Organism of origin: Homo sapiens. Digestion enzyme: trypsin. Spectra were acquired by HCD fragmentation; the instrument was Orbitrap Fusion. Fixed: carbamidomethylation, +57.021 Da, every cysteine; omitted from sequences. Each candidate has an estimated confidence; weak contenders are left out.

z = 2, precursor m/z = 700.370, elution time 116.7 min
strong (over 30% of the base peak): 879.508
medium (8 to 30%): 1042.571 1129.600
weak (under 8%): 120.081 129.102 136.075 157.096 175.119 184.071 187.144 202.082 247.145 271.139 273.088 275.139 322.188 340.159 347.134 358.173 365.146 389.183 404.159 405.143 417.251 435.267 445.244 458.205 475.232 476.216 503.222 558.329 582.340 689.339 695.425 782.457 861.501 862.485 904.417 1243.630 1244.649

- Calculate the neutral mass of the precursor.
  Using (m/z − 1.00728) × 2, the mass is 1398.725 Da.

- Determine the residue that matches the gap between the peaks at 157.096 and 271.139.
  A residue mass of 114.043, that of asparagine (N), matches the observed gap of 114.043.

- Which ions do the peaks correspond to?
  879.508 [y7], 1042.571 [y8], 1129.600 [y9], 129.102 [a2], 340.159 [b4-H2O], 782.457 [y6], 1243.630 [y10], 120.081 [imm(F)], 582.340 [y4], 445.244 [internal-PSLF], 136.075 [imm(Y)], 271.139 [b3], 862.485 [y7-NH3], 184.071 [internal-NS-H2O], 157.096 [b2], 202.082 [internal-NS], 347.134 [internal-NSY-H2O], 175.119 [y1], 861.501 [y7-H2O], 558.329 [internal-PSLFI], 358.173 [b4], 365.146 [internal-NSY], 435.267 [y3], 322.188 [y2], 695.425 [y5], 503.222 [b5-H2O]

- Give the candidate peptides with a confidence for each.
  GVNSYPSLFIFR
P(correct): 99%